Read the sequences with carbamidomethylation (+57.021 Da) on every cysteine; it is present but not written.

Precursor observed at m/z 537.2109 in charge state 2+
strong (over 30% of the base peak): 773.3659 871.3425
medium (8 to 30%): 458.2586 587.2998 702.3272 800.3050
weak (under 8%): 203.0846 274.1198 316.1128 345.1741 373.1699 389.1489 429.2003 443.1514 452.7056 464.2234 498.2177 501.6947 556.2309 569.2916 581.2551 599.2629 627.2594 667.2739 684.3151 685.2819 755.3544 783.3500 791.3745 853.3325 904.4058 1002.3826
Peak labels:
443.15 y3 +S(+79.97)EK
556.23 y4 +L
685.28 y5 +E
800.31 y6 +D
871.34 y7 +A
1002.38 y8 +M
501.69 y8²⁺
203.08 b2 +AM
274.12 b3 +A
389.15 b4 +D
345.17 y3-H3PO4
458.26 y4-H3PO4
587.30 y5-H3PO4
667.27 y5-H2O
702.33 y6-H3PO4
773.37 y7-H3PO4
853.33 y7-H2O
904.41 y8-H3PO4
452.71 y8-H3PO4²⁺
316.11 internal ADE
429.20 internal ADEL
Peptide: AMADELS(+79.97)EK - secure
PTMs: phosphorylation on S7 | Chemical formula: C40H69N10O20PS | Calculated monoisotopic mass: 1072.4148 Da | Explained intensity: 90% | Taxon: Homo sapiens

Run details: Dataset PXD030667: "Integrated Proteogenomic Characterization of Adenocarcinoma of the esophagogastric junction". The sample is from Homo sapiens. Proteins were subjected to digestion with trypsin. Mass spectrometer used: autoflex.